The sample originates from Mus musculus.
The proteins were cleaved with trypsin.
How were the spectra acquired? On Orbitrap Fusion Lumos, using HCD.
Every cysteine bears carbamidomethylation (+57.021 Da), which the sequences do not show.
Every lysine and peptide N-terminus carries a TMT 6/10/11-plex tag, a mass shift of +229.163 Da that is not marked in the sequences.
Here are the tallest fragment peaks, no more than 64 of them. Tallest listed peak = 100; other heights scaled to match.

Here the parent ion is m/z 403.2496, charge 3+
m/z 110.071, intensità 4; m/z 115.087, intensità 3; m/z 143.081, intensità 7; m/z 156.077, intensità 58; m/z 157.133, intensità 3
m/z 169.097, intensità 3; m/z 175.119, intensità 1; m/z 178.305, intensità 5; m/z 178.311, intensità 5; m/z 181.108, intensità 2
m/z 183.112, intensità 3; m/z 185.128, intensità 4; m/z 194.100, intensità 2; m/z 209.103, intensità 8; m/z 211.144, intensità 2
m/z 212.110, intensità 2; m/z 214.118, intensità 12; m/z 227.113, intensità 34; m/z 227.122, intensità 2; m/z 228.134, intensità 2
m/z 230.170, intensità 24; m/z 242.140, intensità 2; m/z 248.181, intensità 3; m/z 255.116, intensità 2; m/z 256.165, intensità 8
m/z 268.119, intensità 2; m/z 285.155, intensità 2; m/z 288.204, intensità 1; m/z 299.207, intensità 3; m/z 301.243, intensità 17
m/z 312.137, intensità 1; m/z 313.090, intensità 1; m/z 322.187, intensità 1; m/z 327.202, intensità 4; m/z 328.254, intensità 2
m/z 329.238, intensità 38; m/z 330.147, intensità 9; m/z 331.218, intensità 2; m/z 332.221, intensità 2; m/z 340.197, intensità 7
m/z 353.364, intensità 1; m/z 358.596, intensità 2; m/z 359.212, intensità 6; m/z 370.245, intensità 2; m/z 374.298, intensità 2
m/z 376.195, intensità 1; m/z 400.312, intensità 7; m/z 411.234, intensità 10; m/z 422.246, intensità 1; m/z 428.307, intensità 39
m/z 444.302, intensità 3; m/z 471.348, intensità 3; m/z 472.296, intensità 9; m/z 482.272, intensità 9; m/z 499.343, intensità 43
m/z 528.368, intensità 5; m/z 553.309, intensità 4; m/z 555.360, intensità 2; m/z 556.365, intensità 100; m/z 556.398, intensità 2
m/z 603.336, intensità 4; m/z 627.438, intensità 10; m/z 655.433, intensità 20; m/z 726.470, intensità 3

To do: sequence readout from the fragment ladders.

The precursor at m/z 403.2496 with charge 3+ has a neutral mass of 1206.727 Da.

y series, C-terminal end first, starting from the mass of water plus a proton (19.018):
y1 156.077: +137.059 = H
y2 227.113: +71.036 = A
y3 340.197: +113.084 = L/I
y4 411.234: +71.037 = A
y5 482.272: +71.038 = A
y6 553.309: +71.037 = A
The gap from the last y ion to the whole peptide (MH+) is 654.43, which corresponds to residues not identified by this step

The b series goes from the N-terminus, and its starting value is a proton (1.007):
b1 329.238: +328.231 = V with the terminal +229.16
b2 428.307: +99.069 = V
b3 499.343: +71.036 = A
b4 556.365: +57.022 = G
b5 655.433: +99.068 = V
b6 726.470: +71.037 = A

Match: VVAGVAAALAH, calculated mass 1206.729 Da. Telling L from I takes more than these masses.

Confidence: 99%
Peak annotations: imm. H 110.071 | internal AA-CO 115.087 | internal AA 143.081 | y1 156.077 | internal AL-CO 157.133 | internal AL 185.128 | y2-H2O 209.103 | internal AAA 214.118 | y2 227.113 | internal VAG 228.134 | tag ion 230.170 | internal AAL 256.165 | a1 301.243 | y3-H2O 322.187 | internal VAGV 327.202 | b1 329.238 | y3 340.197 | a2 400.312 | y4 411.234 | b2 428.307 | a3 471.348 | y5 482.272 | b3 499.343 | a4 528.368 | y6 553.309 | b4 556.365 | a5 627.438 | b5 655.433 | b6 726.470